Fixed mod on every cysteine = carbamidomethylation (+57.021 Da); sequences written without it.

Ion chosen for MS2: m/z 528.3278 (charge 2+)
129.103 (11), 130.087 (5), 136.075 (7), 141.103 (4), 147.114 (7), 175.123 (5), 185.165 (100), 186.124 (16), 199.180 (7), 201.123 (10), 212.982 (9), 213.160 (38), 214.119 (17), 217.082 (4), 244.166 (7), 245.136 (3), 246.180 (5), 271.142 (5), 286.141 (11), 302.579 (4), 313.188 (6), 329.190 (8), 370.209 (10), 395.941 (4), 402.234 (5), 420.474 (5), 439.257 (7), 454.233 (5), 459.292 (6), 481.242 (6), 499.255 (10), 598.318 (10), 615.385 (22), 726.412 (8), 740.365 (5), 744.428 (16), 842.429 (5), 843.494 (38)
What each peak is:
  147.114 y1 +K
  246.180 y2 +V
  459.292 y4 +NV
  615.385 y6 +GV
  744.428 y7 +E
  843.494 y8 +V
  213.160 b2 +VI
  129.103 y1-18
  130.087 y1-17
  726.412 y7-18
  185.165 a2
  186.124 int(VN-28)
  214.119 int(VN)
  271.142 int(GVN)
  286.141 int(VEG)
  313.188 int(VNV)
  370.209 int(GVNV)
Top candidate: VIVEGVNVVK, 0.99
Molecular formula: C48H86N12O14
Calculated mass: 1054.6386 Da
Precursor error: +2.3 ppm
Share of listed intensity explained: 71%
Backbone bonds with an ion: 6 of 9
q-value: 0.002
Observed mass: 1054.641 Da
Stretches of unproven order: V1-I2, G5-V6, N7-V8

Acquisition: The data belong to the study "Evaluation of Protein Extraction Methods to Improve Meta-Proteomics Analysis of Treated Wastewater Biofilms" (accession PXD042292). Enzyme used for proteolysis: trypsin. Note that the instrument was Q Exactive HF.